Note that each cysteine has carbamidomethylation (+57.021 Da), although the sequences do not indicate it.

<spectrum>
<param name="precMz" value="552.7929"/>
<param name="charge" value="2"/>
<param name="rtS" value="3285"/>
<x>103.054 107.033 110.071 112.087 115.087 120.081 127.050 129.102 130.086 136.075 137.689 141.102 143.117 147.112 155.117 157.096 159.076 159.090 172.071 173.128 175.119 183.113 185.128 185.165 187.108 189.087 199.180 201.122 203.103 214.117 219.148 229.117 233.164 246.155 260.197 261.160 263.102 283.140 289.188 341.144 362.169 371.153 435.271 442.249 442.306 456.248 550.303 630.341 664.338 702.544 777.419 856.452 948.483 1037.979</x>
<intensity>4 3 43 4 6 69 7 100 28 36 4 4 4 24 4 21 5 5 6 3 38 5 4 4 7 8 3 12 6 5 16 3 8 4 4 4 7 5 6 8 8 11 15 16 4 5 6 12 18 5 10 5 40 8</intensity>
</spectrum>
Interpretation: GVGNLNDFIR
Confidence in the match: 0.99
Not ruled out: none in contention
Modifications: none
Chemical formula: C48H77N15O15
Calculated mass: 1103.5724 Da
Precursor mass error: -1.0 ppm
Bonds covered: 7 of 9
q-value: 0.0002
From protein: Uncharacterized protein (HMPREF9195_01001, A0AA87TF74)
Location: 223-232
Precursor neutral mass: 1103.571 Da
Matched peaks: 112.09 = immonium R-NH3; 120.08 = immonium F; 129.10 = a2; 157.10 = b2; 172.07 = internal GN; 175.12 = y1; 214.12 = b3; 233.16 = internal FI-CO; 261.16 = internal FI; 263.10 = internal DF; 435.27 = y3; 550.30 = y4; 664.34 = y5; 777.42 = y6; 948.48 = y8

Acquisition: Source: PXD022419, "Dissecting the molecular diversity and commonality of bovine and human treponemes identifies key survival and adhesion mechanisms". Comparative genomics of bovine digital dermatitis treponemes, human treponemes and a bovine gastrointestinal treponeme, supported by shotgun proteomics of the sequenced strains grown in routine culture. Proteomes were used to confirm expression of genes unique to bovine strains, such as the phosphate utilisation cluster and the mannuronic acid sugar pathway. Enzyme used for proteolysis: trypsin. The peptides were measured on Q Exactive.